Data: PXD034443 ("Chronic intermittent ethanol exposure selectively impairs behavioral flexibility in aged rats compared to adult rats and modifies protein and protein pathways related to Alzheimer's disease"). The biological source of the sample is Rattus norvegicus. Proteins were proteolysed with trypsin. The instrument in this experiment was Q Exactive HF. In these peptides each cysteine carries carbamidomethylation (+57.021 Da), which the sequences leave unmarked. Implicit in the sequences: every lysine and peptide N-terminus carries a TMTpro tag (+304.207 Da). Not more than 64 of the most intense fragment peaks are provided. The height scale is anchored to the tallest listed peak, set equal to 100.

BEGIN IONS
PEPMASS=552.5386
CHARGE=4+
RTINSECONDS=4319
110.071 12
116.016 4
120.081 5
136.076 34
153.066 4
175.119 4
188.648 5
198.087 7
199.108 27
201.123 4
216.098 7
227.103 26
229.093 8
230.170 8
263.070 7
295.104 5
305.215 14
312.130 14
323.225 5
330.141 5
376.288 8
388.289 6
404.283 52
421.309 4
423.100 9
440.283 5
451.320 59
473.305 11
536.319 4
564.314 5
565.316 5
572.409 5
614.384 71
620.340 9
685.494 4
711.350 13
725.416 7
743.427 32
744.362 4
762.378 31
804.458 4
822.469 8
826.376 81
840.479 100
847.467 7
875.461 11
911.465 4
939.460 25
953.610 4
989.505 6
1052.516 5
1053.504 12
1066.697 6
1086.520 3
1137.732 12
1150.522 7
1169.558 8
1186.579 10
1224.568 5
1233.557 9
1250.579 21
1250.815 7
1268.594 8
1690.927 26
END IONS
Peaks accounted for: 451.320 is y1 +K; 614.384 is y2 +Y; 743.427 is y3 +E; 840.479 is y4 +P; 404.283 is b1 +V; 564.314 is b2 +C; 711.350 is b3 +M(ox); 826.376 is b4 +D; 939.460 is b5 +L; 1053.504 is b6 +N; 1268.594 is b8 +NT; 725.416 is y3-H2O; 822.469 is y4-H2O; 762.378 is b4-CH4SO; 875.461 is b5-CH4SO; 989.505 is b6-CH4SO; 1150.522 is b7-NH3; 1250.579 is b8-H2O; 376.288 is a1; 536.319 is a2; 911.465 is a5; 198.087 is int(NT-H2O); 199.108 is int(PE-CO); 201.123 is int(TV); 216.098 is int(NT); 227.103 is int(PE); 229.093 is int(NN); 263.070 is int(M(ox)D); 312.130 is int(NNT-H2O); 330.141 is int(NNT); 423.100 is int(CM(ox)D); 136.076 is immonium Y; 305.215 is intact tag
Possible peptides:
#1 VCM(ox)DLNNTVPEYK 0.99
Monoisotopic mass: 2206.1259 Da | Mass error: -0.3 ppm | Cleavages seen: 11 of 12 | Precursor neutral mass: 2206.125 Da